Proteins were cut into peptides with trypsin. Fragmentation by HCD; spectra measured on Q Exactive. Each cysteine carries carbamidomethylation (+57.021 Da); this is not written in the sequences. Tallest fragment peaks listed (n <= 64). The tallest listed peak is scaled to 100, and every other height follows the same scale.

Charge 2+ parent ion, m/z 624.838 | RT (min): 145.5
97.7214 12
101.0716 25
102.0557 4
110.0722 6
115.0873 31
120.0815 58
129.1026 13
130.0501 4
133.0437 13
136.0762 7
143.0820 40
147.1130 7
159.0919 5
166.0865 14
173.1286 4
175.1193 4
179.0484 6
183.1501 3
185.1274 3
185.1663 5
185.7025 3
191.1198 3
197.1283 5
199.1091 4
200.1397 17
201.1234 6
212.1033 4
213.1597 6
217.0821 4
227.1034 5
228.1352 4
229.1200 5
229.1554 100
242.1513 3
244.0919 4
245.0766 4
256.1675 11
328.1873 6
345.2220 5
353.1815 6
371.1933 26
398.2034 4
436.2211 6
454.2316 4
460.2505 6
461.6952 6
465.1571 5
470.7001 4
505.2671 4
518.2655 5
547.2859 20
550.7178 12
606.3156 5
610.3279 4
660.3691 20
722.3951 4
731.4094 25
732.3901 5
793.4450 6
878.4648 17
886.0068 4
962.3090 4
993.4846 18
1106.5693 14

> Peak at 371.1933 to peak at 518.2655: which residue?
A gap of 147.0722 fits phenylalanine (F), residue mass 147.0684.

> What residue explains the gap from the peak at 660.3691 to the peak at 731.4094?
The gap comes to 71.0403. The residue that fits is alanine (A), residue mass 71.0371.

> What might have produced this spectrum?
(+43.01)-VLDFAISDAVR
Posterior probability: 90%

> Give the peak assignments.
[(120.0815, "Imm-F"), (143.0820, "b1"), (115.0873, "a1"), (371.1933, "b3"), (731.4094, "y7"), (547.2859, "y5"), (660.3691, "y6"), (993.4846, "y9"), (878.4648, "y8"), (1106.5693, "y10"), (256.1675, "b2"), (460.2505, "y4"), (201.1234, "IS internal"), (353.1815, "b3-H2O"), (345.2220, "y3"), (518.2655, "b4"), (229.1200, "LD internal"), (175.1193, "y1"), (173.1286, "IS-CO internal"), (185.1274, "AI internal")]